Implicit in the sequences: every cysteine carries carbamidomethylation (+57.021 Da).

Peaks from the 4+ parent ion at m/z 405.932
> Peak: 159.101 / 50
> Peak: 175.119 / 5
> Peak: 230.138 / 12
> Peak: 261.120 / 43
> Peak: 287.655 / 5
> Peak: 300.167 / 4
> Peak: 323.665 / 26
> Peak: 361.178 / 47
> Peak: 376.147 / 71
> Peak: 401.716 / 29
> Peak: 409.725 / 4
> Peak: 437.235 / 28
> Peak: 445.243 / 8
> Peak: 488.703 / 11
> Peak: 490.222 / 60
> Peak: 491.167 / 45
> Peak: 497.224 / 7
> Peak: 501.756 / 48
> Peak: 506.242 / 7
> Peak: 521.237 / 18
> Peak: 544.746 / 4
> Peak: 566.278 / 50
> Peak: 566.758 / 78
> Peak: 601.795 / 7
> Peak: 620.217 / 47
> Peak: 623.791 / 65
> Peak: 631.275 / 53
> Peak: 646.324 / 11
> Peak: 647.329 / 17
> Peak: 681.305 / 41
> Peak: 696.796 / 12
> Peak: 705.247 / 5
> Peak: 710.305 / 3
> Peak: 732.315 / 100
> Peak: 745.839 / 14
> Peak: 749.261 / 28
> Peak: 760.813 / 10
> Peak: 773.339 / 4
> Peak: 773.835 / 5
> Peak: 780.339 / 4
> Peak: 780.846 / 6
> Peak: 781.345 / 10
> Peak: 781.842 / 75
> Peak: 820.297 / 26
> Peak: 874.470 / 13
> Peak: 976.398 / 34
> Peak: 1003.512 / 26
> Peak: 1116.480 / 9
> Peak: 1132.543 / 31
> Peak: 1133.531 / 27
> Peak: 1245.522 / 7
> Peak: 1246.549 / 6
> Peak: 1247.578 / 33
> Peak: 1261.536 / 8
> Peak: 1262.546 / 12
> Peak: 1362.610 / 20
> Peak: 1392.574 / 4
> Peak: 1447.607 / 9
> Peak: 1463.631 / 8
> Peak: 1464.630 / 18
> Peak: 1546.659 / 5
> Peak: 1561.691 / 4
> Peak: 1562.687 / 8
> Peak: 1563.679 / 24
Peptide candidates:
  DQDDEEARREMAR (prob. 99%)
Modifications: none | Theoretical neutral mass: 1619.6958 Da | Explained intensity: 75% | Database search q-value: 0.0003 | From protein: Sodium/calcium exchanger 1 (Slc8a1, P70414) | Position in protein: 313-325 | Observed mass: 1619.699 Da | Order not fixed by the main ion series: none
Labelled peaks:
z1: 159.101
y1: 175.119
z2: 230.138
c2: 261.120
z5^2+: 323.665
z3: 361.178
c3: 376.147
z6^2+: 401.716
z7^2+: 437.235
c8^2+: 488.703
z4: 490.222
z12^3+: 497.224
z8^2+: 501.756
y4: 506.242
z9^2+: 566.278
c9^2+: 566.758
c5: 620.217
z10^2+: 623.791
c10^2+: 631.275
z5: 646.324
z5+H: 647.329
z11^2+: 681.305
c11^2+: 696.796
c12^2+: 732.315
c6: 749.261
c7: 820.297
z7+H: 874.470
c8: 976.398
z8+H: 1003.512
z10+H: 1247.578
c10: 1261.536
c10 isotope: 1262.546
z11+H: 1362.610
c11: 1392.574
c12: 1463.631

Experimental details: Species: Mus musculus. The protein sample was treated with trypsin for digestion. Note that the data were acquired on LTQ Orbitrap Elite with ETD fragmentation.